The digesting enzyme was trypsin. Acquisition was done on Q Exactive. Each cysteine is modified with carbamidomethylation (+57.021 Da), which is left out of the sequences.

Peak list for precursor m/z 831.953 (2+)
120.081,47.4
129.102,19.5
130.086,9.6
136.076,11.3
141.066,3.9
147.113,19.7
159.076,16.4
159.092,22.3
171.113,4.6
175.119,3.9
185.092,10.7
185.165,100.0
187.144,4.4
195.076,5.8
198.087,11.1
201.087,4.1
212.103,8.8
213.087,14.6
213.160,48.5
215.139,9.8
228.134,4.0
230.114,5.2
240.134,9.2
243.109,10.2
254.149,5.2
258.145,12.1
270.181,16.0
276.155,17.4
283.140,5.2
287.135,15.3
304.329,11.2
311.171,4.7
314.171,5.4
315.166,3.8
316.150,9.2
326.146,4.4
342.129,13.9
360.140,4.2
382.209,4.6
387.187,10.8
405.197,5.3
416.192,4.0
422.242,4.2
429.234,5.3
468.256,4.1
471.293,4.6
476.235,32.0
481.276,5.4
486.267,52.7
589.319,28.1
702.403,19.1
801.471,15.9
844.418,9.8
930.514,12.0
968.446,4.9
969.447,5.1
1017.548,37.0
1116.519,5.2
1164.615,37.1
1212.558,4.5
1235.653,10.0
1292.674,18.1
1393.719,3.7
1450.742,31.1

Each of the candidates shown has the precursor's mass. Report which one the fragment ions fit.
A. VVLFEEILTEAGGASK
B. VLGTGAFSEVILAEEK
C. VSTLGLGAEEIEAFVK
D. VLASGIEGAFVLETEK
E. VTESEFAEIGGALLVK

Candidate B: VLGTGAFSEVILAEEK.

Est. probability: 99%
Fragment ions: 120.081: imm(F) | 129.102: y1-H2O | 130.086: y1-NH3 | 141.066: GT-H2O internal | 147.113: y1 | 159.076: GT internal | 171.113: LG internal | 185.165: a2 | 201.087: AE internal | 212.103: TGA-H2O internal | 213.160: b2 | 230.114: TGA internal | 258.145: y2-H2O | 270.181: b3 | 276.155: y2 | 287.135: GTGA internal | 314.171: LAE internal | 316.150: SEV internal | 387.187: y3-H2O | 405.197: y3 | 429.234: SEVI internal | 476.235: y4 | 481.276: b6-H2O | 589.319: y5 | 702.403: y6 | 801.471: y7 | 844.418: b9-H2O | 930.514: y8 | 1017.548: y9 | 1164.615: y10 | 1235.653: y11 | 1292.674: y12 | 1393.719: y13 | 1450.742: y14